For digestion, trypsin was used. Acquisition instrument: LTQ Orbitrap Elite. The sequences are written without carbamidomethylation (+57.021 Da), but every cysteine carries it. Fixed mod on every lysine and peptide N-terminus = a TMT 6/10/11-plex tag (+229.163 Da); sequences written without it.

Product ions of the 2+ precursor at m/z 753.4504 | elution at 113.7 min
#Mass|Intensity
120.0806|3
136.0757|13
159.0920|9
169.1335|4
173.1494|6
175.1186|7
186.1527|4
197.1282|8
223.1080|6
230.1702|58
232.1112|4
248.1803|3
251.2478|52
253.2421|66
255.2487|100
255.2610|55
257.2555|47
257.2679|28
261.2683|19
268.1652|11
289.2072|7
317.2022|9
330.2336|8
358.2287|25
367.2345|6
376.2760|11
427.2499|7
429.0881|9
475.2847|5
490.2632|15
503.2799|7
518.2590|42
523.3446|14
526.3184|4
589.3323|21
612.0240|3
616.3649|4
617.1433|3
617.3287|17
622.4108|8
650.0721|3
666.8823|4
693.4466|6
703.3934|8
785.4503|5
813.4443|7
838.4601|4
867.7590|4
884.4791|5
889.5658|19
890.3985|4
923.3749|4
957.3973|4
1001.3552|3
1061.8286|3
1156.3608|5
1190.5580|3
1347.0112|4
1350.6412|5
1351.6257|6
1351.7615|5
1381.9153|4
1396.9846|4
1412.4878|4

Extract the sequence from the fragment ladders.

Neutral mass 1504.886 Da (precursor m/z 753.4504, 2+).

Start at 19.018 (water plus a proton) and follow the y series from the C-terminus:
y1 376.2760: +357.2582 = K(+229.16)
y2 523.3446: +147.0686 = F
y3 622.4108: +99.0662 = V
y4 693.4466: +71.0358 = A
y6 889.5658: +196.1192 = a gap (could be P + V, in either order)
From: last y ion; to: whole peptide (MH+); difference: 616.33 = an open gap

b ions read from the N-terminal end; the starting point is a proton (1.007):
b1 358.2287: +357.2214 = Q with the terminal +229.16
b2 518.2590: +160.0303 = C(+57.02)
b3 617.3287: +99.0697 = V
b5 813.4443: +196.1156 = a gap (could be P + V, in either order)
b6 884.4791: +71.0348 = A
What is left from the last b ion to MH+ less water: 603.40 = an open gap

Result: QCV[196.1156]AVFK, incomplete where a mass is shown.

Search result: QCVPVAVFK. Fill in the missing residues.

196.1156 Da is PV, whose residues add up to 196.121.
The peptide's calculated mass is 1504.884 Da.

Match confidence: 99%
Matched peaks: 120.0806 is imm F; 230.1702 is tag ion; 268.1652 is internal-PVA; 330.2336 is a_1+; 358.2287 is b_1+; 367.2345 is internal-VPVA; 376.2760 is y_1+; 490.2632 is a_2+; 518.2590 is b_2+; 523.3446 is y_2+; 589.3323 is a_3+; 617.3287 is b_3+; 622.4108 is y_3+; 693.4466 is y_4+; 785.4503 is a_5+; 813.4443 is b_5+; 884.4791 is b_6+; 889.5658 is y_6+